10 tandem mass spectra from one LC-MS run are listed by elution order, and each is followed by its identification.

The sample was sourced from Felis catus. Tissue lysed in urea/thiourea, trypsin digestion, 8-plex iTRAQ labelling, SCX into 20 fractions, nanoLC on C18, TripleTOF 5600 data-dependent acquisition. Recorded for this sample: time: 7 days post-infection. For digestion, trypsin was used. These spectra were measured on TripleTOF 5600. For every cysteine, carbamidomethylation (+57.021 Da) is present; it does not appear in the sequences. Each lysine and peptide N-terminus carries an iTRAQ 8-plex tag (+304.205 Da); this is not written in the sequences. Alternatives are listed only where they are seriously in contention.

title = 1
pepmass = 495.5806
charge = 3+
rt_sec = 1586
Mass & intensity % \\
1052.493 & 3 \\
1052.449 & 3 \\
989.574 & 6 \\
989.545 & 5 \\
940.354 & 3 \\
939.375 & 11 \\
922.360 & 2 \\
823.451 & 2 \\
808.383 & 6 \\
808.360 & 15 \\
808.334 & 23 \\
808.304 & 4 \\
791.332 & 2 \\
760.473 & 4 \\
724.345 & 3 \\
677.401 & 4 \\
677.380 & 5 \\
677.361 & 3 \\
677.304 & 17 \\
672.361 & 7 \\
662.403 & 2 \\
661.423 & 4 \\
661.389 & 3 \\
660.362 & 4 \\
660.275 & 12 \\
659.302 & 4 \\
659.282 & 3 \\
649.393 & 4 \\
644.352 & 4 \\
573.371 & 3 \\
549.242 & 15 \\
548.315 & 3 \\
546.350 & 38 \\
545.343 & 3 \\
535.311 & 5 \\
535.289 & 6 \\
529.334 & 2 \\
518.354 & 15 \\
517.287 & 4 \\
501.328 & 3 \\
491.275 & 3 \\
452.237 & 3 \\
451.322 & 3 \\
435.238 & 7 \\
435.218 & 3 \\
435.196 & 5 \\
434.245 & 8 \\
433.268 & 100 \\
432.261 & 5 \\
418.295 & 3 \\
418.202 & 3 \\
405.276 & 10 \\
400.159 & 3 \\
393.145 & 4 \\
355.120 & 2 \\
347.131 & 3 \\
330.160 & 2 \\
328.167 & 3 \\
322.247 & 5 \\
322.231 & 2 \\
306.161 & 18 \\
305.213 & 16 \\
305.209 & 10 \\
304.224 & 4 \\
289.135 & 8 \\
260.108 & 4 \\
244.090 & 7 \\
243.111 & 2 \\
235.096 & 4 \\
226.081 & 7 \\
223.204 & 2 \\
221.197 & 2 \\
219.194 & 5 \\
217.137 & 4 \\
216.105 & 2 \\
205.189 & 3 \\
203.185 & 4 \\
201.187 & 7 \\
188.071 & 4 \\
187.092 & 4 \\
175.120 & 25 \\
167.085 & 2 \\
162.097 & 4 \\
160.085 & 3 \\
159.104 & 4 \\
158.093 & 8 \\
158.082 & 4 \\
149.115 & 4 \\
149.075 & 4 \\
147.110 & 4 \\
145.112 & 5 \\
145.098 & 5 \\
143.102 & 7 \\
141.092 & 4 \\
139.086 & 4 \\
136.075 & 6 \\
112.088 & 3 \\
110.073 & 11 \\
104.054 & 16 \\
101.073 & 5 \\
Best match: QLMMQNEMR
Estimated probability: 99%
Interpreted peaks:
104.054  M immonium
112.088  R-NH3 immonium
158.093  y1-NH3
175.120  y1
226.081  int(NE-H2O)
244.090  int(NE)
289.135  y2-NH3
305.209  intact tag
306.161  y2
405.276  a1
433.268  b1
435.196  y3
518.354  a2
529.334  b2-NH3
546.350  b2
549.242  y4
649.393  a3
659.302  y5-H2O
660.275  y5-NH3
660.362  b3-NH3
677.304  y5
677.401  b3
791.332  y6-NH3
808.334  y6
922.360  y7-NH3
939.375  y7
1052.449  y8

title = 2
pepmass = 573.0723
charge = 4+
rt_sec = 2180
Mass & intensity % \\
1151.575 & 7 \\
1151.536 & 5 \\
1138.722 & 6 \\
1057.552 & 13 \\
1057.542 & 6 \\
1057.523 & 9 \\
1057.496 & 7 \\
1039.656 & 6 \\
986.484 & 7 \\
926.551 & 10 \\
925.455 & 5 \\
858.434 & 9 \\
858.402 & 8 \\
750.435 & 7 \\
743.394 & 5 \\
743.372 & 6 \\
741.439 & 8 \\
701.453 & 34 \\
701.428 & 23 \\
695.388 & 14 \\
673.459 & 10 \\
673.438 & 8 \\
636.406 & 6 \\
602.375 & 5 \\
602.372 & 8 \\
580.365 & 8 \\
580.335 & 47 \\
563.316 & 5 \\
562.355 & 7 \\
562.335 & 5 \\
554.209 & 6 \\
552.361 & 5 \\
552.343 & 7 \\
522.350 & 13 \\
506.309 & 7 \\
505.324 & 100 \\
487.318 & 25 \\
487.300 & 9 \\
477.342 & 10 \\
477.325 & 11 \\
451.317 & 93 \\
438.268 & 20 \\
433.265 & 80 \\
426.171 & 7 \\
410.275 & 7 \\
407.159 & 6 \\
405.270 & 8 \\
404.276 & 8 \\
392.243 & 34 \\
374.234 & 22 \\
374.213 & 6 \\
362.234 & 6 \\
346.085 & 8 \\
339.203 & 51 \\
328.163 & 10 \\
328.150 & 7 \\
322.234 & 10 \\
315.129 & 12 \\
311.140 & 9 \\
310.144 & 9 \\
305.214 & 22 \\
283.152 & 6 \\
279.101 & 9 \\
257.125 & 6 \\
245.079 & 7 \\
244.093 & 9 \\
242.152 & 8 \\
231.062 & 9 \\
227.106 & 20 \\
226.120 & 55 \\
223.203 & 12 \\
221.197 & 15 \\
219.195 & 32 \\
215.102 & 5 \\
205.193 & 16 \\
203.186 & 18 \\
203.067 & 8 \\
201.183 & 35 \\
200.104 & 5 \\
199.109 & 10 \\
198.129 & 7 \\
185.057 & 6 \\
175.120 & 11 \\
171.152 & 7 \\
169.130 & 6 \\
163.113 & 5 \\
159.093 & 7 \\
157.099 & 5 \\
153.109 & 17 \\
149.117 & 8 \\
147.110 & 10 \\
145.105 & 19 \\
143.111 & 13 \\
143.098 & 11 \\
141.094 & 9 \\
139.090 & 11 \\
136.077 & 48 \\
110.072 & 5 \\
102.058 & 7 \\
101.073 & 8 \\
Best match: SLPVPQLVPETEDEK
Estimated probability: 99%
Interpreted peaks:
305.214  intact tag
328.150  int(PET)
339.203  int(PQL)
392.243  b1
438.268  int(VPQL)
451.317  y1
477.342  a2
487.318  b2-H2O
505.324  b2
562.355  y2-H2O
580.365  y2
602.375  b3
673.459  a4
695.388  y3
701.453  b4
926.551  b6
1039.656  b7
1138.722  b8
1151.575  y7

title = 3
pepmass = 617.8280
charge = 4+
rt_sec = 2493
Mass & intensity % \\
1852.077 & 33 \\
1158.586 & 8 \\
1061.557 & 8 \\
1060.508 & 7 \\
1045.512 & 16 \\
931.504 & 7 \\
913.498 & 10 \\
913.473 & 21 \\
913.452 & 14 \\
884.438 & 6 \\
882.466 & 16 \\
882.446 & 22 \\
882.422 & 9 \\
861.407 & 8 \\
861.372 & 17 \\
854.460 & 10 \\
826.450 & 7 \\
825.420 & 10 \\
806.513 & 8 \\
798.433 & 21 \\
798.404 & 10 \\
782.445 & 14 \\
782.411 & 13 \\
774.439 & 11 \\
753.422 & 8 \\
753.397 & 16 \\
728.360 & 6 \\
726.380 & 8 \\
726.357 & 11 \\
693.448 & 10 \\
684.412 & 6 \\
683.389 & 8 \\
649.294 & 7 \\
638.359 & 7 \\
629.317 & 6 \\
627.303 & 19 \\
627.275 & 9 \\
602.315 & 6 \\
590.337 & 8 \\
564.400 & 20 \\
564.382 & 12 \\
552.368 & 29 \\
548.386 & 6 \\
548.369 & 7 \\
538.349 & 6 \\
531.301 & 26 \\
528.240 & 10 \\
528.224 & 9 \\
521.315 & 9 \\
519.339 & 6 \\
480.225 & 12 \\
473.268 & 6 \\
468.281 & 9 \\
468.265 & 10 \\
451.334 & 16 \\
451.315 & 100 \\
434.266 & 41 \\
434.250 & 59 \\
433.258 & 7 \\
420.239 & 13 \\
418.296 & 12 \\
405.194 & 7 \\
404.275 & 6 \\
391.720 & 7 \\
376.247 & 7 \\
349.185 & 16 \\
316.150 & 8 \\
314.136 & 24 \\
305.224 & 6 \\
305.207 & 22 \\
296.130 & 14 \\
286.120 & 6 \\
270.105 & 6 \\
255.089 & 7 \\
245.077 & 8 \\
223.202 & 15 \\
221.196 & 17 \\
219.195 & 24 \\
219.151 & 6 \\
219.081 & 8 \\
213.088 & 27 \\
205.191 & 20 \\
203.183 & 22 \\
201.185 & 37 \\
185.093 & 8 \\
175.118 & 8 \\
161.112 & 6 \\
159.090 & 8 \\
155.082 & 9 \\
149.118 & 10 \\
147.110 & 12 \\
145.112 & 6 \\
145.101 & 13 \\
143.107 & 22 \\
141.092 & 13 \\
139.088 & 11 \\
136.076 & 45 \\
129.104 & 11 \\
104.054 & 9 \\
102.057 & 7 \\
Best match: EPPPGMFVVPDTVDMTK
Estimated probability: 90%
Interpreted peaks:
104.054  M immonium
286.120  int(PGM)
314.136  int(PDT)
316.150  int(DTV)
349.185  int(PPPG)
434.250  b1
451.315  y1
480.225  int(PPPGM)
531.301  b2
552.368  y2
782.445  b5
798.433  y4
913.473  b6

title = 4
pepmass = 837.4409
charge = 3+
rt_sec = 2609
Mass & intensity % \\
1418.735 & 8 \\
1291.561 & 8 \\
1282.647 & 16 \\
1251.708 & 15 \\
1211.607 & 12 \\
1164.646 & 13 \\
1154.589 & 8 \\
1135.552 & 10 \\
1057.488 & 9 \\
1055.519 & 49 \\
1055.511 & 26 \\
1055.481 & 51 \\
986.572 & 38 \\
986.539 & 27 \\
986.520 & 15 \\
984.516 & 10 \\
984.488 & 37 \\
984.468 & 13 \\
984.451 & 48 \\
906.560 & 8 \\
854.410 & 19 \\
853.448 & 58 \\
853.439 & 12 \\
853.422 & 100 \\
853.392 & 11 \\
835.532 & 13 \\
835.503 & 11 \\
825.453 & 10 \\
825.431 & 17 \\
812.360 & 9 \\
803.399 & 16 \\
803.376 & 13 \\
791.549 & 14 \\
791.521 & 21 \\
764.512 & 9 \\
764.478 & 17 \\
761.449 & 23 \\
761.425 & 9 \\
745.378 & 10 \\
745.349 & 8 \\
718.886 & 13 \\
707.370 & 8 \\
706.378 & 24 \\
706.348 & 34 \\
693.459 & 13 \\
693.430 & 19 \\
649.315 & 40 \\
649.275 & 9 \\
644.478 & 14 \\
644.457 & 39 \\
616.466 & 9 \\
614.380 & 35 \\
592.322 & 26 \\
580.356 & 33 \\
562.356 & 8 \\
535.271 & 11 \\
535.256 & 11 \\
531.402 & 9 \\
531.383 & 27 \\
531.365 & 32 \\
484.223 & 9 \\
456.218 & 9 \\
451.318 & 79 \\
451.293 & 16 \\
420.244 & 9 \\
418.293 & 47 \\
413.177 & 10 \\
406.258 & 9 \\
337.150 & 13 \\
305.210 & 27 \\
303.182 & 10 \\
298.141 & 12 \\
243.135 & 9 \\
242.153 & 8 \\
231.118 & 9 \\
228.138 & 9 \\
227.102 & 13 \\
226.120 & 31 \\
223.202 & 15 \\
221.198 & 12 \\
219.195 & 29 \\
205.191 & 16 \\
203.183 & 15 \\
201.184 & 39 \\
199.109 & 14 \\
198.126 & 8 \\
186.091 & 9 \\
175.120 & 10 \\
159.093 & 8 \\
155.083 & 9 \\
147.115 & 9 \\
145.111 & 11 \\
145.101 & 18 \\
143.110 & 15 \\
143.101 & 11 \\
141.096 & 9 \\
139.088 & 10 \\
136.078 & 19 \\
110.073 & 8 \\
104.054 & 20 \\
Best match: TADGGFMAVGAIEPQFYK
Estimated probability: 99%
Interpreted peaks:
104.054  M immonium
136.078  Y immonium
305.210  intact tag
406.258  b1
451.318  y1
592.322  b3
614.380  y2
706.378  b5
761.449  y3
853.439  b6
984.468  b7
986.572  y5
1055.511  b8
1154.589  b9
1211.607  b10
1282.647  b11

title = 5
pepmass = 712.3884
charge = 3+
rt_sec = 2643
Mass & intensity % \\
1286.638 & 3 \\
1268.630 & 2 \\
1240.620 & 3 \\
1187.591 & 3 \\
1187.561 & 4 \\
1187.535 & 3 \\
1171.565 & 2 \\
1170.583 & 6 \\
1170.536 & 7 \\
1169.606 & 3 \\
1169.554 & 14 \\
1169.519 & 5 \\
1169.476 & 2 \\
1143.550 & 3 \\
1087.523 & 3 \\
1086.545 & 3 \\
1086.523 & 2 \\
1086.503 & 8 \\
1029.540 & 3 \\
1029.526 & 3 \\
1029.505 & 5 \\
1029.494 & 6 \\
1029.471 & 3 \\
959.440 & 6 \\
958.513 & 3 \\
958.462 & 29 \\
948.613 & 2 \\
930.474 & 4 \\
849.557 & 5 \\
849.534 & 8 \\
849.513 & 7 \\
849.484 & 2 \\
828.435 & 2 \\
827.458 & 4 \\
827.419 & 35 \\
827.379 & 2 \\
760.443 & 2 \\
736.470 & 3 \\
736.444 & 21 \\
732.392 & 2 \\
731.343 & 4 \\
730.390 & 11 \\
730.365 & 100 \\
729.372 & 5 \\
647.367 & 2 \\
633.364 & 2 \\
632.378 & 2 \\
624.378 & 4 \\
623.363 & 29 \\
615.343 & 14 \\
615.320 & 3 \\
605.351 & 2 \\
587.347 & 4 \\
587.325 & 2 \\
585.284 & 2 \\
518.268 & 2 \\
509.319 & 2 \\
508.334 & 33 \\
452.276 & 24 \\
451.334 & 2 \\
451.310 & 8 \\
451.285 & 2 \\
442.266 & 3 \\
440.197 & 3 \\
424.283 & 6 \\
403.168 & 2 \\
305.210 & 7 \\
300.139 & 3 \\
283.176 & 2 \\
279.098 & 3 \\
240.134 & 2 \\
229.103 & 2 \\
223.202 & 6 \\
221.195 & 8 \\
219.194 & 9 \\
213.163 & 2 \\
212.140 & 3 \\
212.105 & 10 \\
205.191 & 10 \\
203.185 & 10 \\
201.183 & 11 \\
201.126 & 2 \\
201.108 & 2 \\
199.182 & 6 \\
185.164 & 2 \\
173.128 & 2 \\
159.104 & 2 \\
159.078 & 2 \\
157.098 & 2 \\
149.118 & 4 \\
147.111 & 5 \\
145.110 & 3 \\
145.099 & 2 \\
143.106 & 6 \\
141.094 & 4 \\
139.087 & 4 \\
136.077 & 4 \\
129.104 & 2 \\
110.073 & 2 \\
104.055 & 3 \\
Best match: FYDPMAGTVLIDGK
Estimated probability: 99%
Interpreted peaks:
104.055  M immonium
136.077  Y immonium
279.098  int(YD)
305.210  intact tag
424.283  a1
451.310  y1
452.276  b1
508.334  y2
587.347  a2
605.351  y3-H2O
615.343  b2
623.363  y3
730.365  b3
736.444  y4
827.419  b4
849.534  y5
948.613  y6
958.462  b5
1029.505  b6
1086.523  b7
1087.523  b7 isotope
1169.554  b8-H2O
1187.561  b8
1268.630  b9-H2O
1286.638  b9

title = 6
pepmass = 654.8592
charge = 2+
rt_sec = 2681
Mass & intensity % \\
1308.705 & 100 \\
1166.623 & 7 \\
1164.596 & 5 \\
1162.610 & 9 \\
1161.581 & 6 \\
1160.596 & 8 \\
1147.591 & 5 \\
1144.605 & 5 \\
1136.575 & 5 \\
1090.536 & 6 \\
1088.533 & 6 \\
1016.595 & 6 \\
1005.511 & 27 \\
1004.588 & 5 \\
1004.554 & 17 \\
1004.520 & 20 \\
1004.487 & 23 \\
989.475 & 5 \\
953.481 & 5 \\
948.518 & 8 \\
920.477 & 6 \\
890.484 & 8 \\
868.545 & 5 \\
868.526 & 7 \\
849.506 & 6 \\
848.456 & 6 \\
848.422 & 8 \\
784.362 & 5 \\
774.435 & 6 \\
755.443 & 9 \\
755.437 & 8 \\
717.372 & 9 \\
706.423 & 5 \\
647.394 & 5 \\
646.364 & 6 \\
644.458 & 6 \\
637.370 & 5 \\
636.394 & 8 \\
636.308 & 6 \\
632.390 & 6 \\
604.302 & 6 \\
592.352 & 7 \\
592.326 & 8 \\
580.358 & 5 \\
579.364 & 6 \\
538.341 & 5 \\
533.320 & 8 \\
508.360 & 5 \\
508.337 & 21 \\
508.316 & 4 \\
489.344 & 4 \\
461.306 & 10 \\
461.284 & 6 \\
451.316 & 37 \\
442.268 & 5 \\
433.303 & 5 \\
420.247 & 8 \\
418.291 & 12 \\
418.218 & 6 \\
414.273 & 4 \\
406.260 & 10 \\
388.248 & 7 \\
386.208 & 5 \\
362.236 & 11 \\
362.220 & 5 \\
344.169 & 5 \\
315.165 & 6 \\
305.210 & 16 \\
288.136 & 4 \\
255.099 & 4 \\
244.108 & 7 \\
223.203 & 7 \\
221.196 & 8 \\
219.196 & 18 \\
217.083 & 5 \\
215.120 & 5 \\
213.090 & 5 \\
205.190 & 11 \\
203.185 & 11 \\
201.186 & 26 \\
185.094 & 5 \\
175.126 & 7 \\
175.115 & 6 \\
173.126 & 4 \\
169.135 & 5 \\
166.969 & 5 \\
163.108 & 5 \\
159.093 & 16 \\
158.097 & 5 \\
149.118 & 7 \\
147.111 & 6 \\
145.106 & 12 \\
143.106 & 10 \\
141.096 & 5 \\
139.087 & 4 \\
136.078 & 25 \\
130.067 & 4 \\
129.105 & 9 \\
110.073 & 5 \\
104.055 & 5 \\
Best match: GVMLWGWR
Estimated probability: 90%
Interpreted peaks:
104.055  M immonium
159.093  W immonium
344.169  y2-NH3
362.236  b1
418.218  y3
433.303  a2
461.306  b2
592.352  b3
604.302  y4
717.372  y5
848.422  y6
948.518  b6

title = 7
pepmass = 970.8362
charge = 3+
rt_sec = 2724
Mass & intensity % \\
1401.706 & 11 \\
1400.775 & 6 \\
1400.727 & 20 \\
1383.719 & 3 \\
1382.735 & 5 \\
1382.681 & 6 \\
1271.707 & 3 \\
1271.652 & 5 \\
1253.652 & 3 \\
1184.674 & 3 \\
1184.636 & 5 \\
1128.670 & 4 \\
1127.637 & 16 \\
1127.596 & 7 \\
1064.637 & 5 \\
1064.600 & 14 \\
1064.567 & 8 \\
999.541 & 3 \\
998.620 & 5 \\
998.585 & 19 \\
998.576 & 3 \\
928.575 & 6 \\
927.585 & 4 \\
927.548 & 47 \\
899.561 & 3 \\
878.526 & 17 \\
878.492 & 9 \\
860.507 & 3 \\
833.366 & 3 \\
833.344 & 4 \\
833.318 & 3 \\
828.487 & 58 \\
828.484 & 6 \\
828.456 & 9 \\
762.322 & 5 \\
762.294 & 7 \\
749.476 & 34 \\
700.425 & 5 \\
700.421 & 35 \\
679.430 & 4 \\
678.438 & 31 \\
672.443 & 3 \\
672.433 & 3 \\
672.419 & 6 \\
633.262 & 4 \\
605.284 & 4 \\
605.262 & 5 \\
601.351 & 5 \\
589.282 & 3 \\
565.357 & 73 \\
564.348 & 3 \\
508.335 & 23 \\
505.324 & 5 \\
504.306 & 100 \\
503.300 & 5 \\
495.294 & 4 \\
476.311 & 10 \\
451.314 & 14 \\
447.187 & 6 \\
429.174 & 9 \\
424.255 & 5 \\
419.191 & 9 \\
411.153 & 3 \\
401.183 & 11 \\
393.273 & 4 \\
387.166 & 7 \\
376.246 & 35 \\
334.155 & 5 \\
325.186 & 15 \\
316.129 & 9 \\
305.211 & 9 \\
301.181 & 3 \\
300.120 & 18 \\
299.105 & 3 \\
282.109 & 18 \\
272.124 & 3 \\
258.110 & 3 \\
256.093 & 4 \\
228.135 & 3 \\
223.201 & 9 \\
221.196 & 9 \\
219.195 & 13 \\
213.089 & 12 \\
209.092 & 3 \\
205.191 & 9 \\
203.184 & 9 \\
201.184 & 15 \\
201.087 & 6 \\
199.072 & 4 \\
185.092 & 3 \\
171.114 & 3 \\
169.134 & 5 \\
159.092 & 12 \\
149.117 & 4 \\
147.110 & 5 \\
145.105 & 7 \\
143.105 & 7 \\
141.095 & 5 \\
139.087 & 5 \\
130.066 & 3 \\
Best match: AQPVQVAEGSEPDSFWEALGGK
Estimated probability: 99%
Interpreted peaks:
159.092  W immonium
201.087  int(AE)
305.211  intact tag
316.129  int(WE)
325.186  int(QPV)
334.155  int(FW)
376.246  b1
387.166  int(WEA)
424.255  int(PVQV)
447.187  int(PDSF)
451.314  y1
476.311  a2
504.306  b2
508.335  y2
565.357  y3
601.351  b3
633.262  int(PDSFW)
672.433  a4
678.438  y4
700.425  b4
749.476  y5
828.487  b5
860.507  y6-H2O
878.526  y6
899.561  a6
927.548  b6
998.585  b7
1064.600  y7
1127.637  b8
1184.636  b9
1253.652  b10-H2O
1382.735  b11-H2O
1383.719  b11-NH3
1400.727  b11

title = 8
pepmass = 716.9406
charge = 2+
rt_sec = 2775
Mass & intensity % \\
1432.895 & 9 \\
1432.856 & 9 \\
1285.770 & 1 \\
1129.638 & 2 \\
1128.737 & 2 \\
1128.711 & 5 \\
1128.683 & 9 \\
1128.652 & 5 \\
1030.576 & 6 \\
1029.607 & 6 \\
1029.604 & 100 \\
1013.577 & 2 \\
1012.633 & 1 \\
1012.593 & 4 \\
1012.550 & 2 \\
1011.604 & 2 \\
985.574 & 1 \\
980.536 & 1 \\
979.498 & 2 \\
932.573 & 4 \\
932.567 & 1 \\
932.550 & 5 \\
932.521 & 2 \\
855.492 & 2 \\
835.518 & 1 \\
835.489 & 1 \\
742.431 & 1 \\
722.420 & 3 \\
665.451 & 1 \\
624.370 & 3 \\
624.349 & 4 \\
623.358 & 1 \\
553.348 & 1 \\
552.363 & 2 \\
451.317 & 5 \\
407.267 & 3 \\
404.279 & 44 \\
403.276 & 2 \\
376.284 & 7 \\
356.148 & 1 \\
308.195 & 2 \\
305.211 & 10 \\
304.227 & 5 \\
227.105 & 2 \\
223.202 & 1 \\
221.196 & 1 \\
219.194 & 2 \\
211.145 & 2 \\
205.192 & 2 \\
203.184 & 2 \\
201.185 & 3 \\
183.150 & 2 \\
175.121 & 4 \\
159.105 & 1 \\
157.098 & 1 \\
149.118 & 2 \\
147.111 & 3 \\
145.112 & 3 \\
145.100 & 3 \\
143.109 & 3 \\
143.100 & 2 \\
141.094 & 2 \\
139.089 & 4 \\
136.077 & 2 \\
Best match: VPPLVTSFIR
Estimated probability: 99%
Interpreted peaks:
175.121  y1
305.211  intact tag
308.195  int(PPL)
376.284  a1
404.279  b1
407.267  int(PPLV)
623.358  y5
722.420  y6
835.518  y7
932.550  y8
1011.604  y9-H2O
1012.593  y9-NH3
1029.607  y9

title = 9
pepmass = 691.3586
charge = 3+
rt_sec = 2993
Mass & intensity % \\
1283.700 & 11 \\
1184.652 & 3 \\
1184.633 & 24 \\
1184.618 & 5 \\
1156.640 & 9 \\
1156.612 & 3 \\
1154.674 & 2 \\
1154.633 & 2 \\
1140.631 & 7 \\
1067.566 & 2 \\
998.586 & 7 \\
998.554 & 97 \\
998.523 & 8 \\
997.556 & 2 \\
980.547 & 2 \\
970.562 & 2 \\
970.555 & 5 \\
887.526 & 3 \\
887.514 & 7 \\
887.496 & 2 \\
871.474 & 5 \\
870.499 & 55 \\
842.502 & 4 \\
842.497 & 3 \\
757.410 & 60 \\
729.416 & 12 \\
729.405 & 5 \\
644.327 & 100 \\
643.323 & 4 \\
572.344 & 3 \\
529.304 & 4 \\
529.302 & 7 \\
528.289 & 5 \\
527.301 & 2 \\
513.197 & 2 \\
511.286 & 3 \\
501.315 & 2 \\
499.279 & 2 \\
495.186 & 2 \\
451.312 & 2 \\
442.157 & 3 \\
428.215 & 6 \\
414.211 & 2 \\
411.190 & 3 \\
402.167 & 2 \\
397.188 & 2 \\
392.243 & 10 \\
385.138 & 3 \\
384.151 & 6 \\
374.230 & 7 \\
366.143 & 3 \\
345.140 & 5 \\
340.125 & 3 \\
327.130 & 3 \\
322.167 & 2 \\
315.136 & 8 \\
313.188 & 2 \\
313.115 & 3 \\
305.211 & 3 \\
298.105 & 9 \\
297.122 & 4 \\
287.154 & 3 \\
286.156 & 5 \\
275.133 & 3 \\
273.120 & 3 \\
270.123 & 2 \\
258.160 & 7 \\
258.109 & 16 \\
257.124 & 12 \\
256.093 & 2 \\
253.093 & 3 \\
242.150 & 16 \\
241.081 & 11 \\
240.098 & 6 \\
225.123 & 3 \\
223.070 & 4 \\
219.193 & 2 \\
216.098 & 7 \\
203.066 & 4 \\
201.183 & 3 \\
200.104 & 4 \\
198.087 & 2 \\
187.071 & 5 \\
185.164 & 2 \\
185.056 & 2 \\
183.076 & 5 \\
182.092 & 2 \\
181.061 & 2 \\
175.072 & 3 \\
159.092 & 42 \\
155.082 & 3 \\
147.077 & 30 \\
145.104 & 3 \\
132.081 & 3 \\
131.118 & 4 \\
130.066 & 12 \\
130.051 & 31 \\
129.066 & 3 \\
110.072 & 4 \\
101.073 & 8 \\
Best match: SHDILQWVLQADSQQ
Estimated probability: 99%
Interpreted peaks:
110.072  H immonium
129.066  y1-H2O
130.051  y1-NH3
147.077  y1
159.092  W immonium
175.072  int(DS-CO)
185.056  int(DS-H2O)
187.071  int(AD)
198.087  int(SQ-H2O)
200.104  int(QA)
203.066  int(DS)
216.098  int(SQ)
242.150  int(LQ)
253.093  int(HD)
257.124  y2-H2O
258.109  y2-NH3
258.160  int(WV-CO)
275.133  y2
286.156  int(WV)
305.211  intact tag
313.188  int(LQA)
345.140  y3-NH3
392.243  b1
414.211  int(QWV)
428.215  int(LQAD)
511.286  b2-H2O
529.304  b2
644.327  b3
729.416  a4
757.410  b4
842.502  a5
870.499  b5
970.562  a6
980.547  b6-H2O
998.554  b6
1156.640  a7
1184.633  b7
1283.700  b8

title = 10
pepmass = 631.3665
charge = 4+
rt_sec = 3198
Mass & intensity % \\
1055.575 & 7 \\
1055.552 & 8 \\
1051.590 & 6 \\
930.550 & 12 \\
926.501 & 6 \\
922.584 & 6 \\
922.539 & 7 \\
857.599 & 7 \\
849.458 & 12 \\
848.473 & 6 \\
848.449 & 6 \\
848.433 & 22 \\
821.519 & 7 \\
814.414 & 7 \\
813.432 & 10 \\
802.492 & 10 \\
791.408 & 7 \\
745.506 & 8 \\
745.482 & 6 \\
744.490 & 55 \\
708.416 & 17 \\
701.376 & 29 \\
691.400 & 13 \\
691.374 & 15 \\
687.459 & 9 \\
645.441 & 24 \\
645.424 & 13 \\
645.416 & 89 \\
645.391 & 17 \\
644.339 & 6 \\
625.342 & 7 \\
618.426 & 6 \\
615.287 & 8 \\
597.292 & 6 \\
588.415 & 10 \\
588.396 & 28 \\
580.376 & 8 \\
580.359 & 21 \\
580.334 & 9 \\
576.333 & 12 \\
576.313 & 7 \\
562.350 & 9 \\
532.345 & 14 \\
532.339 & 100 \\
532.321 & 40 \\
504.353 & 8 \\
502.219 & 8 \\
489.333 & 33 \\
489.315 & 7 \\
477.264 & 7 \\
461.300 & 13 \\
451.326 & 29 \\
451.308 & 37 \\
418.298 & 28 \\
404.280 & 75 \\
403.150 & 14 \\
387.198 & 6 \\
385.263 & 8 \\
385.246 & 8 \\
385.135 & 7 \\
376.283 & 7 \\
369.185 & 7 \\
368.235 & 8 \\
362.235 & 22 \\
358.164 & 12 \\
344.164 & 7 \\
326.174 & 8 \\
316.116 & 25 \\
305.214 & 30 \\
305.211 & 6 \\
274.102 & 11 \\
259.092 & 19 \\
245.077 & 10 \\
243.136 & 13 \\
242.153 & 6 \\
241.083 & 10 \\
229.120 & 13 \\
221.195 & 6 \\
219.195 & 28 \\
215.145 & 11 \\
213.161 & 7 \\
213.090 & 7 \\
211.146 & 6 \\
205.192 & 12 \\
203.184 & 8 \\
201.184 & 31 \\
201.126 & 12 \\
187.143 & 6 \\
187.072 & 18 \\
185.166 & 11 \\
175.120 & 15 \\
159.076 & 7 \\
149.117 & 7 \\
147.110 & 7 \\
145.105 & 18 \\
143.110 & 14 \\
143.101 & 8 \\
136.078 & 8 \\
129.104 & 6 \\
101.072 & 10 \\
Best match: VQLVLSGEEVLETLQEK
Estimated probability: 99%
Interpreted peaks:
101.072  Q immonium
274.102  int(SGE)
305.211  intact tag
316.116  int(GEE)
376.283  a1
404.280  b1
532.339  b2
562.350  y2-H2O
580.359  y2
645.424  b3
691.400  y3-NH3
708.416  y3
744.490  b4
922.539  y5
1051.590  y6